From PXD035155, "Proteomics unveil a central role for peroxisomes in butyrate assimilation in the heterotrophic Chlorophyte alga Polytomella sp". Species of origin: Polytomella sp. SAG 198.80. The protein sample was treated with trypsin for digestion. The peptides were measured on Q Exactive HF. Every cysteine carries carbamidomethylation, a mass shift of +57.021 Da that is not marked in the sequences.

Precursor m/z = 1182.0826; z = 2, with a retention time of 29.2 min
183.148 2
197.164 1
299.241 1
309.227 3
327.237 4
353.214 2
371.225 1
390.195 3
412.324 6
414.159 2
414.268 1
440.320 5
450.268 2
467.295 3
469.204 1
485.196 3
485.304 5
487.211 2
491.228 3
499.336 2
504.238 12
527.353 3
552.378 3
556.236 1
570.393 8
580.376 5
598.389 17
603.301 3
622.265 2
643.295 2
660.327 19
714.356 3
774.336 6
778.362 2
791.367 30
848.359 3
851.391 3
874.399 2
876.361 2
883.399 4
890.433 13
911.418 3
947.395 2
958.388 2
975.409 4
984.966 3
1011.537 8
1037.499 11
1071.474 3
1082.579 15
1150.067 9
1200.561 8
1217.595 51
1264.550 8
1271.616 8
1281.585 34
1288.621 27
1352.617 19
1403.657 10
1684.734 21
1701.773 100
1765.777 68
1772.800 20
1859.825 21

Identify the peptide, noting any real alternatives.
- KVVISAPSNDAPM[Oxidation]FVMGVNNEK - almost certain

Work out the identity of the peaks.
[(390.195, "y3"), (504.238, "y4"), (603.301, "y5"), (660.327, "y6"), (791.367, "y7"), (890.433, "y8"), (1037.499, "y9"), (1281.585, "y11"), (1352.617, "y12"), (1765.777, "y16"), (883.399, "y16²⁺"), (327.237, "b3"), (440.320, "b4"), (527.353, "b5"), (598.389, "b6"), (1011.537, "b10"), (1082.579, "b11"), (487.211, "y4-NH3"), (643.295, "y6-NH3"), (774.336, "y7-NH3"), (1217.595, "y11-CH4SO"), (1264.550, "y11-NH3"), (1288.621, "y12-CH4SO"), (1403.657, "y13-CH4SO"), (1701.773, "y16-CH4SO"), (851.391, "y16-CH4SO²⁺"), (309.227, "b3-H2O"), (580.376, "b6-H2O"), (299.241, "a3"), (412.324, "a4"), (570.393, "a6"), (371.225, "int. VISA"), (414.159, "int. PSND"), (485.196, "int. PSNDA"), (491.228, "int. PM[Oxidation]FV"), (622.265, "int. PM[Oxidation]FVM")]

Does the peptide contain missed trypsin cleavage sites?
1 (after K1).

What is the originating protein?
Glyceraldehyde-3-phosphate dehydrogenase (PPAR00522_LOCUS9514, A0A7S0V1G1, Polytomella parva), residues 145 to 166 (not unique: other genes encoding it, 1).